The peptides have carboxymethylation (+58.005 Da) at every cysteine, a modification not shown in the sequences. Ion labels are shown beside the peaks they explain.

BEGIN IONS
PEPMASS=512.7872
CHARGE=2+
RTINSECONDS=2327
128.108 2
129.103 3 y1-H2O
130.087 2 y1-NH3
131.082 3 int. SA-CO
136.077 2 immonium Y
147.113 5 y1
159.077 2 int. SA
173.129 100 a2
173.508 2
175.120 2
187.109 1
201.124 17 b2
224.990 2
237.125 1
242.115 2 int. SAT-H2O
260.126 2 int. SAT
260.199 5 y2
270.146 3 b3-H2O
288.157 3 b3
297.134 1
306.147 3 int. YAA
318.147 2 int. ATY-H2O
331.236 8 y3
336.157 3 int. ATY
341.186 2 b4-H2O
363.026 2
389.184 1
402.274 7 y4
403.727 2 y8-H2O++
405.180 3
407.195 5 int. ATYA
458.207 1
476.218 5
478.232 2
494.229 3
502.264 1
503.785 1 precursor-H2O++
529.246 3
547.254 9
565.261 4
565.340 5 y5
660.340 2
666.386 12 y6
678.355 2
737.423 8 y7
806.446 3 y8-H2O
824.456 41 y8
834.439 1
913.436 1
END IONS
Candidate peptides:
- SLSATYAALK [0.99]
PTMs: none
Precursor error: -0.2 ppm
Intensity explained: 83%
Cleavages seen: 8 of 9
Organism: Mytilus edulis
Peptide ends: one end was not made by the enzyme
Order taken from the database: S1-L2

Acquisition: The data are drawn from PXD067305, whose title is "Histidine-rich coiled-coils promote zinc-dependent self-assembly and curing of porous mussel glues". Material from Mytilus edulis was analysed. Cleaved with trypsin. The experiment used Orbitrap Fusion as its mass spectrometer.